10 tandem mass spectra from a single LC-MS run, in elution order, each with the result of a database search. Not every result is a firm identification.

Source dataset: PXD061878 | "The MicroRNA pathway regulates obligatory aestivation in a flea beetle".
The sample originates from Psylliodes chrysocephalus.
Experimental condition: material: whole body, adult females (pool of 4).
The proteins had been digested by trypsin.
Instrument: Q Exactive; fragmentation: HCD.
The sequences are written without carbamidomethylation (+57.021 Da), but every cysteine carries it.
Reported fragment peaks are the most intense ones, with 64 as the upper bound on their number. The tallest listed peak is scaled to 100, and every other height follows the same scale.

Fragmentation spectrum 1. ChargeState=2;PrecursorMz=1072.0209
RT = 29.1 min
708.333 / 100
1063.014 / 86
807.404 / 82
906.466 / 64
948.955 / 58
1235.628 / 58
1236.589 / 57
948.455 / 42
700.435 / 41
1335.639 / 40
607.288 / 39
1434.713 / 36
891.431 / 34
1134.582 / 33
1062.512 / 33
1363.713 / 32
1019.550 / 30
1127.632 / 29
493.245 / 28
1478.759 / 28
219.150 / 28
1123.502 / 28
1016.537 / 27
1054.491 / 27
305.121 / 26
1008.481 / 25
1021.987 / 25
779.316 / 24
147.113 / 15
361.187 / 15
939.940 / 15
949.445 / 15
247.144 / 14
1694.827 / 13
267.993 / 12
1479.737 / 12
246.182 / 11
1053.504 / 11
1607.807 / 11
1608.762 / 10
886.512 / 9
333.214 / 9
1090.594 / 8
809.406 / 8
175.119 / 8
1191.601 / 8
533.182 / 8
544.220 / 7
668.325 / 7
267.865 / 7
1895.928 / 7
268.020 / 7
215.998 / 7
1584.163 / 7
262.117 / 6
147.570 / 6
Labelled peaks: 147.113 = y1; 246.182 = y2; 333.214 = y3; 493.245 = y4; 607.288 = y5; 708.333 = y6; 807.404 = y7; 906.466 = y8; 1019.550 = y9; 1134.582 = y10; 1235.628 = y11; 1363.713 = y12; 1478.759 = y13; 1607.807 = y14; 1694.827 = y15; 891.431 = y16^2; 1895.928 = y17; 948.455 = y17^2; 1021.987 = y18^2; 247.144 = b2; 361.187 = b3; 779.316 = b7; 1123.502 = b10; 1236.589 = b11; 1335.639 = b12; 668.325 = b12^2; 1434.713 = b13; 939.940 = b17-H2O^2; 219.150 = a2; 1062.512 = prec-H2O^2; 1063.014 = prec-NH3^2; 262.117 = internal FN; 948.955 = y17^2 isotope
Ranked matches: {"VFNSSEDKTDIVVTNCSVK with an M+1 precursor": "high, 99%"}
PTMs: only the fixed ones

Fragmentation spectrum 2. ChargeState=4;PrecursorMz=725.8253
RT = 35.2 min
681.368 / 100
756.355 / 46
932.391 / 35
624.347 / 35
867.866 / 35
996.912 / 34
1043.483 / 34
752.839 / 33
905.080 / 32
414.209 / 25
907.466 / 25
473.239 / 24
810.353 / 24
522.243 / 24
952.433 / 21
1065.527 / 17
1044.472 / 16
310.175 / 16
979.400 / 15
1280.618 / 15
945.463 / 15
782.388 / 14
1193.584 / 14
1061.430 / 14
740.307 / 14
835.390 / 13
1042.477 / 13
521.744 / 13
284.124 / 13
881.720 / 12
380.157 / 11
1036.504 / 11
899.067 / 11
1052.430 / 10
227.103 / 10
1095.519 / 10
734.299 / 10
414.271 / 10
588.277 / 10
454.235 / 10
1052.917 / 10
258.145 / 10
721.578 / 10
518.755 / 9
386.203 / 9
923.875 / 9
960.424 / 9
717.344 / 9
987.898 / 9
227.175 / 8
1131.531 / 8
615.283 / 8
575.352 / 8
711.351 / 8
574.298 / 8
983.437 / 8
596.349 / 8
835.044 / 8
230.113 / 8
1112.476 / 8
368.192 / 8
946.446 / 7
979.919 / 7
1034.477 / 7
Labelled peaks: 310.175 = y2; 473.239 = y3; 756.355 = y6; 752.839 = y12^2; 810.353 = y13^2; 867.866 = y14^2; 932.391 = y15^2; 996.912 = y16^2; 1061.430 = y17^2; 740.307 = y18^3; 905.080 = y23^3; 414.209 = b4; 624.347 = b6; 681.368 = b7; 907.466 = b9; 454.235 = b9^2; 1036.504 = b10; 518.755 = b10^2; 923.875 = y15-NH3^2; 987.898 = y16-H2O^2; 1052.430 = y17-H2O^2; 1052.917 = y17-NH3^2; 1112.476 = b20-NH3^2; 230.113 = a3; 596.349 = a6; 227.103 = internal PE; 284.124 = internal GPE
Ranked matches: {"DAARPLGPEEEDDGQYREDPADYYK with an M+1 precursor": "high, 99%"}
PTMs: none

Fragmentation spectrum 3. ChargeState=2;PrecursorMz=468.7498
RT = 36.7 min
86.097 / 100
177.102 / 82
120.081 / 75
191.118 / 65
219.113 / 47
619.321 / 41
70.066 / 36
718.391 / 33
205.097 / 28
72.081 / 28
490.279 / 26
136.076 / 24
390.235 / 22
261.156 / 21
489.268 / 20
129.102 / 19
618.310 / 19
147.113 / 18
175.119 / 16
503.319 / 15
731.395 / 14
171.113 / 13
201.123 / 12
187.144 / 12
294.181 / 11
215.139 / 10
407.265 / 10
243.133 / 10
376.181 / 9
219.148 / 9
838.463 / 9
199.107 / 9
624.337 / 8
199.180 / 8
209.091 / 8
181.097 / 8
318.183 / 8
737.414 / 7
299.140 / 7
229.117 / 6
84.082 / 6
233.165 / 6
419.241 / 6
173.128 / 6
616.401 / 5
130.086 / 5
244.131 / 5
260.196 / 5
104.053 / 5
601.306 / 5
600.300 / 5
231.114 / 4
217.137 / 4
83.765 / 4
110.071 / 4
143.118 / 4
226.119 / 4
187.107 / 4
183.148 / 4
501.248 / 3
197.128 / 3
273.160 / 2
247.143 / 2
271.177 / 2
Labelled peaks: 147.113 = y1; 261.156 = y2; 376.181 = y3; 489.268 = y4; 618.310 = y5; 731.395 = y6; 205.097 = b2; 318.183 = b3; 129.102 = y1-H2O; 130.086 = y1-NH3; 244.131 = y2-NH3; 600.300 = y5-H2O; 177.102 = a2; 84.082 = immonium K-NH3; 86.097 = immonium L/I; 120.081 = immonium F; 601.306 = y5-H2O isotope
Ranked matches: {"GFLELDNK with an M+1 precursor": "fairly high, 90%"}
PTMs: none

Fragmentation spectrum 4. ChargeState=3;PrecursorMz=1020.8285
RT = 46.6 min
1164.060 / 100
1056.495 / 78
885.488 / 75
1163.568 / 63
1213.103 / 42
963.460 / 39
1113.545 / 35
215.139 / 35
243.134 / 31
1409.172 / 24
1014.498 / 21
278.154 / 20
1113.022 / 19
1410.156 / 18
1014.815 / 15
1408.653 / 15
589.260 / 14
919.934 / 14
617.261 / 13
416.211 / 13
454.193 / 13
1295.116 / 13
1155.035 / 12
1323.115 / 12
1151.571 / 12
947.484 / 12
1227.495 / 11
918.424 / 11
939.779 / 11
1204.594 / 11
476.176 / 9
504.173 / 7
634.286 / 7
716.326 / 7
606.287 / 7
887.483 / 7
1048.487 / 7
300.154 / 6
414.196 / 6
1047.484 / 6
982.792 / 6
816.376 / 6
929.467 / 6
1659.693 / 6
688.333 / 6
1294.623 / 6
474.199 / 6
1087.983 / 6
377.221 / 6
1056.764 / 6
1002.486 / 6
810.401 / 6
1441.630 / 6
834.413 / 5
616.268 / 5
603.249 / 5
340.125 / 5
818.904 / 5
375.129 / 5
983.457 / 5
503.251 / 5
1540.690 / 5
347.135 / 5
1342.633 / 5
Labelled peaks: 278.154 = y2; 377.221 = y3; 885.488 = y8; 1151.571 = y10; 818.904 = y14^2; 919.934 = y16^2; 963.460 = y17^2; 1056.495 = y18^2; 1113.022 = y19^2; 1163.568 = y20^2; 1213.103 = y21^2; 1294.623 = y22^2; 1323.115 = y23^2; 1408.653 = y25^2; 243.134 = b2; 300.154 = b3; 414.196 = b4; 634.286 = b6; 834.413 = b8; 947.484 = b9; 810.401 = y14-NH3^2; 1047.484 = y18-H2O^2; 1155.035 = y20-NH3^2; 1204.594 = y21-NH3^2; 454.193 = b5-NH3; 616.268 = b6-H2O; 617.261 = b6-NH3; 716.326 = b7-NH3; 816.376 = b8-H2O; 929.467 = b9-H2O; 215.139 = a2; 606.287 = a6; 1014.498 = prec-NH3^3; 476.176 = internal WSSD; 1164.060 = y20^2 isotope; 1295.116 = y22^2 isotope
Ranked matches: {"LEGNGYVTIWSSDQNKDHEPPSNLVMK with an M+2 precursor": "high, 99%"}
PTMs: none

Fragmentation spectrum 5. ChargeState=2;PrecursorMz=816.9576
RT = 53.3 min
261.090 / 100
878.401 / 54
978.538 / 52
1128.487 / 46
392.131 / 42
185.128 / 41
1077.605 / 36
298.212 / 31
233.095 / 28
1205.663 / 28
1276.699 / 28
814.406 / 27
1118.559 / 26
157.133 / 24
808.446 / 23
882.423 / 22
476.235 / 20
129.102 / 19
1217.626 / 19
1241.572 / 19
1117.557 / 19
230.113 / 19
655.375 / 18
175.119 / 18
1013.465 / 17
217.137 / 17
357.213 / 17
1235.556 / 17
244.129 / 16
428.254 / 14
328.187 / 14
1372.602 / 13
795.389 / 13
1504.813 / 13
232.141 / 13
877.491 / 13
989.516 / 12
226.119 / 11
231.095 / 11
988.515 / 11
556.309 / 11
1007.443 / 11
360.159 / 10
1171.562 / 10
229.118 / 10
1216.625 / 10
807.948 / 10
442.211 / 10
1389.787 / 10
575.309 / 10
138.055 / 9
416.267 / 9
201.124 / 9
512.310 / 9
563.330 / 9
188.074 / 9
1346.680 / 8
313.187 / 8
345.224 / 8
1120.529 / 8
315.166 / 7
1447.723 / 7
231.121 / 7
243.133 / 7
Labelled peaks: 175.119 = y1; 232.141 = y2; 345.224 = y3; 563.330 = y5; 877.491 = y8; 978.538 = y9; 1077.605 = y10; 1205.663 = y11; 1276.699 = y12; 1389.787 = y13; 1504.813 = y14; 244.129 = b2; 357.213 = b3; 428.254 = b4; 556.309 = b5; 655.375 = b6; 226.119 = b2-H2O; 807.948 = prec-H2O^2; 808.446 = prec-NH3^2; 313.187 = internal IAQ; 315.166 = internal VTN
Ranked matches: {"KDIAQVTNSLFALGR": "medium, 75%", "other": "very low, 25%"}

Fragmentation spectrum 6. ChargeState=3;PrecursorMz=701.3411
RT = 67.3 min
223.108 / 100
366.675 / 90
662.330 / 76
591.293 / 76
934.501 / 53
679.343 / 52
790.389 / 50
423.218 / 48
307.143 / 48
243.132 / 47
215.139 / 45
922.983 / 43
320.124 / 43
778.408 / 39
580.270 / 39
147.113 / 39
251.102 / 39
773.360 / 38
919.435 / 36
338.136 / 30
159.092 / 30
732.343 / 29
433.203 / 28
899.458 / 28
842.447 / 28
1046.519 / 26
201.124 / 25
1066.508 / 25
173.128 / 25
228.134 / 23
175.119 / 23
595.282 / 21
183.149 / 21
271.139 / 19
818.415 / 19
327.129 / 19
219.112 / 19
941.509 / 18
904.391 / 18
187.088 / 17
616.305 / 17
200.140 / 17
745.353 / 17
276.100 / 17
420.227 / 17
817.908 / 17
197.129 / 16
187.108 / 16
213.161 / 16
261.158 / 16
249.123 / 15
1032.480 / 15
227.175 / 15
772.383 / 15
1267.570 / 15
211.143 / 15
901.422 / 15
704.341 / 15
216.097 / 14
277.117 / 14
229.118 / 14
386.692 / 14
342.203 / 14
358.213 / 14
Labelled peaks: 147.113 = y1; 307.143 = y2; 420.227 = y3; 591.293 = y5; 662.330 = y6; 790.389 = y7; 919.435 = y8; 1066.508 = y9; 1267.570 = y11; 251.102 = b2; 338.136 = b3; 773.360 = y7-NH3; 901.422 = y8-H2O; 320.124 = b3-H2O; 433.203 = b4-H2O; 223.108 = a2; 271.139 = internal NGV
Ranked matches: {"SYSINGVLSNFEQAGNLCK with an M+1 precursor": "fairly high, 95%"}
PTMs: only the fixed ones

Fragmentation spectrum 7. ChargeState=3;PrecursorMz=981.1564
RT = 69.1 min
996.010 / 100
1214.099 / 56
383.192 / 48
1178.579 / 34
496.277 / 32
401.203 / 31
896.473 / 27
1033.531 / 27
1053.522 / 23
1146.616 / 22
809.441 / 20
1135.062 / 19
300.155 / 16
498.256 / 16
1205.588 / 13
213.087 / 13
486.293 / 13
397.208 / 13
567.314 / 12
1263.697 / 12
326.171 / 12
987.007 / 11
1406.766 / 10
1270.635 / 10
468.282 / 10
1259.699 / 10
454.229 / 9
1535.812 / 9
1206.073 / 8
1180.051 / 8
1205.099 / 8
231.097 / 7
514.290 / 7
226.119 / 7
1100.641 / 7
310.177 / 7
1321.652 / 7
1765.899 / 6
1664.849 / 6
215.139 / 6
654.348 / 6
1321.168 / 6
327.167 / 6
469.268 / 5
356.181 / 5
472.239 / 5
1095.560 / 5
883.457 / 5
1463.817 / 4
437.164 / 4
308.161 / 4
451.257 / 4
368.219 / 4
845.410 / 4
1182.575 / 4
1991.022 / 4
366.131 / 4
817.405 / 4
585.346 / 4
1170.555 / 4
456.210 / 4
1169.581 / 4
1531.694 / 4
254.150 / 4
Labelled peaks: 310.177 = y2; 397.208 = y3; 498.256 = y4; 809.441 = y7; 896.473 = y8; 1033.531 = y9; 1146.616 = y10; 1259.699 = y11; 1406.766 = y12; 1535.812 = y13; 1664.849 = y14; 1765.899 = y15; 883.457 = y15^2; 1991.022 = y17; 996.010 = y17^2; 1053.522 = y18^2; 1135.062 = y19^2; 1178.579 = y20^2; 1214.099 = y21^2; 1270.635 = y22^2; 1321.168 = y23^2; 300.155 = b3; 401.203 = b4; 514.290 = b5; 987.007 = y17-H2O^2; 1169.581 = y20-H2O^2; 1205.099 = y21-H2O^2; 1205.588 = y21-NH3^2; 383.192 = b4-H2O; 496.277 = b5-H2O; 567.314 = b6-H2O; 654.348 = b7-H2O; 817.405 = b8-H2O; 486.293 = a5; 213.087 = internal DP; 215.139 = internal TI; 226.119 = internal PQ; 231.097 = internal ET; 327.167 = internal PQT; 366.131 = internal SYD; 437.164 = internal ASYD; 456.210 = internal PQTE
Ranked matches: {"GLETIASYDPQTEEFILHSPTITSYK with an M+1 precursor": "high, 99%"}
PTMs: none

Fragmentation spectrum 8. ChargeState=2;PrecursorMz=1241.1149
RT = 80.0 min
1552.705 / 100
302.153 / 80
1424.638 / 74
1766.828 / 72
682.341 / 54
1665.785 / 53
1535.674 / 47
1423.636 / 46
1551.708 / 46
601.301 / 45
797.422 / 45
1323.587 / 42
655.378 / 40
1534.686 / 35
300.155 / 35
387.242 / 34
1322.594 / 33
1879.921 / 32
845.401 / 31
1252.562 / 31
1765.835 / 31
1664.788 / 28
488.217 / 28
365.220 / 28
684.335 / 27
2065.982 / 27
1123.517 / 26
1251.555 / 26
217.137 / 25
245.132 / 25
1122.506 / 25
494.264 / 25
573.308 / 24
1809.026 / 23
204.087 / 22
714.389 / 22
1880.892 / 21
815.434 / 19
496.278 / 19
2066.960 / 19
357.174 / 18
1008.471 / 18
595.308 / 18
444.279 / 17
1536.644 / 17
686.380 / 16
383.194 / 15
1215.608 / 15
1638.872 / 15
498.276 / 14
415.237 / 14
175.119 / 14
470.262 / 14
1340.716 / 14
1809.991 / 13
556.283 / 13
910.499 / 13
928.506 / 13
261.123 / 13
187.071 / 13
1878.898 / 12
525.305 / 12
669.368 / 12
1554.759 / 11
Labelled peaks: 365.220 = y3; 494.264 = y4; 595.308 = y5; 682.341 = y6; 845.401 = y7; 1008.471 = y8; 1122.506 = y9; 1251.555 = y10; 1322.594 = y11; 1423.636 = y12; 1551.708 = y13; 1664.788 = y14; 1765.835 = y15; 1878.898 = y16; 245.132 = b2; 302.153 = b3; 415.237 = b4; 601.301 = b6; 714.389 = b7; 815.434 = b8; 928.506 = b9; 1534.686 = y13-NH3; 797.422 = b8-H2O; 910.499 = b9-H2O; 217.137 = a2; 387.242 = a4; 573.308 = a6; 187.071 = internal GE; 300.155 = internal IGE; 357.174 = internal GIGE; 1123.517 = y9 isotope; 1252.562 = y10 isotope; 1323.587 = y11 isotope; 1424.638 = y12 isotope; 1552.705 = y13 isotope; 1665.785 = y14 isotope; 1766.828 = y15 isotope
Ranked matches: {"IMGIGELTIQTAENYYSTEFAK with an M+2 precursor": "high, 99%"}
PTMs: none

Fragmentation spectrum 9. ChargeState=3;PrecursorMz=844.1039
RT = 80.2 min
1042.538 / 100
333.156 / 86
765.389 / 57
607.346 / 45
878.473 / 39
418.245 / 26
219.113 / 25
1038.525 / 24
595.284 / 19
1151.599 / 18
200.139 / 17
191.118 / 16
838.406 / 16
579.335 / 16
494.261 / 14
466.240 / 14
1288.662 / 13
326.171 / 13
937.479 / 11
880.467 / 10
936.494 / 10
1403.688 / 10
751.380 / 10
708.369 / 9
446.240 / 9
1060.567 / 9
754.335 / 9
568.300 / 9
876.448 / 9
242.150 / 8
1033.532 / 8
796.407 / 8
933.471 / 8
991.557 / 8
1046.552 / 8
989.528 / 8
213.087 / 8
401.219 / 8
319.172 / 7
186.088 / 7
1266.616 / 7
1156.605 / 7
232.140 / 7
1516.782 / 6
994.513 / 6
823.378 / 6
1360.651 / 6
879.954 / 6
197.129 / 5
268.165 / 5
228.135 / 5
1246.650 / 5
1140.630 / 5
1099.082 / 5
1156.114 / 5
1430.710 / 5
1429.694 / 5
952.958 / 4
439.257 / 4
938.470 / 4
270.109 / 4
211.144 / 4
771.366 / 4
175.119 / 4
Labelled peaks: 175.119 = y1; 232.140 = y2; 751.380 = y7; 838.406 = y8; 937.479 = y9; 1038.525 = y10; 1151.599 = y11; 1288.662 = y12; 1403.688 = y13; 1516.782 = y14; 879.954 = y16^2; 936.494 = y17^2; 1042.538 = y19^2; 1099.082 = y20^2; 1156.114 = y21^2; 219.113 = b2; 333.156 = b3; 446.240 = b4; 1033.532 = y19-H2O^2; 191.118 = a2; 418.245 = a4; 186.088 = internal AN; 200.139 = internal NI-CO; 211.144 = internal IP; 213.087 = internal PD; 228.135 = internal NI; 326.171 = internal IPD; 439.257 = internal IPDI; 568.300 = internal PDILE
Ranked matches: {"FANIPDILELDHLTVSGDVTFGR with an M+1 precursor": "high, 99%"}
PTMs: none

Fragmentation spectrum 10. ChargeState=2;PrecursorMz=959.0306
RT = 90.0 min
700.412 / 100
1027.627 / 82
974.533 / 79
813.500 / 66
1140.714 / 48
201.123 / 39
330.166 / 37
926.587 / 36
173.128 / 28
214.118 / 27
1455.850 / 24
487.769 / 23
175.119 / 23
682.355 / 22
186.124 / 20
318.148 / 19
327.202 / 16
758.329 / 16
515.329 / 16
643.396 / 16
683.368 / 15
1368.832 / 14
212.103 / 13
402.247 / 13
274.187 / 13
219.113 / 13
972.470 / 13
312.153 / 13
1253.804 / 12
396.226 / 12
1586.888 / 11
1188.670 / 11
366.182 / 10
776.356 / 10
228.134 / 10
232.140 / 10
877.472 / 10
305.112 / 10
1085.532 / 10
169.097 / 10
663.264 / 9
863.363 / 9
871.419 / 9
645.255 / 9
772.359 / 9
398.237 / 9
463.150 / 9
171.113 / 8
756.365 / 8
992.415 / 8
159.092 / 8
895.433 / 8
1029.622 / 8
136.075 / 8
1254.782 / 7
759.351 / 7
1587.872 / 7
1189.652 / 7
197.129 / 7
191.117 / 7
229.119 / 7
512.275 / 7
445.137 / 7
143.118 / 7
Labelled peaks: 175.119 = y1; 274.187 = y2; 402.247 = y3; 515.329 = y4; 643.396 = y5; 700.412 = y6; 813.500 = y7; 926.587 = y8; 1027.627 = y9; 1140.714 = y10; 1253.804 = y11; 1368.832 = y12; 1455.850 = y13; 1586.888 = y14; 201.123 = b2; 330.166 = b3; 663.264 = b6; 776.356 = b7; 312.153 = b3-H2O; 645.255 = b6-H2O; 758.329 = b7-H2O; 871.419 = b8-H2O; 972.470 = b9-H2O; 173.128 = a2; 143.118 = internal LG-CO; 171.113 = internal LG; 228.134 = internal QV; 229.119 = internal VE; 463.150 = internal EMSD
Ranked matches: {"TVEMSDLLTLLGQLQVR with an M+1 precursor": "high, 99%"}
PTMs: none